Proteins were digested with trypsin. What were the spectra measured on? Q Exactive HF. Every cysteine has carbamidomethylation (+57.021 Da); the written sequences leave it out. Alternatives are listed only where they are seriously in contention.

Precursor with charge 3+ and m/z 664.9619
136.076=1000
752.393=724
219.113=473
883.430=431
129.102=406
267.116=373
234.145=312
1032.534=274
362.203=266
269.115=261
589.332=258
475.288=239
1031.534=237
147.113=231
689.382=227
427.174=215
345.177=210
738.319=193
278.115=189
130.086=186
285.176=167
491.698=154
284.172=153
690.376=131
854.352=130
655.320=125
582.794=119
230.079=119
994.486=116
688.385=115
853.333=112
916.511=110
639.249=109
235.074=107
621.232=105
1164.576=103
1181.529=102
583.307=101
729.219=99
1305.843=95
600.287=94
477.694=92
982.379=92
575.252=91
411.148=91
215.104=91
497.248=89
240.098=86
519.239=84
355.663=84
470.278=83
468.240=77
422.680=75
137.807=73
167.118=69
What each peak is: y1 147.113 | y2 234.145 | y3 362.203 | y4 475.288 | y5 589.332 | y6 752.393 | y7 883.430 | b2 235.074 | b5 639.249 | b6 738.319 | b7 853.333 | b7++ 427.174 | b8 982.379 | b8++ 491.698 | y1-H2O 129.102 | y1-NH3 130.086 | y3-NH3 345.177 | y8-H2O++ 497.248 | b5-CH4SO 575.252 | b5-H2O 621.232 | int. VD 215.104 | int. YN 278.115 | imm(Y) 136.076
Best candidate: M[+15.9949]SM[+15.9949]KEVDEQMYNIQSK, 0.99
Modified residues: oxidation on M1 and oxidation on M3 | Formula: C81H133N21O31S3 | Theoretical neutral mass: 1991.8639 Da | Precursor error: +0.0 ppm | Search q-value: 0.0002 | Residues the ladder does not order: M1-S2, M3-E5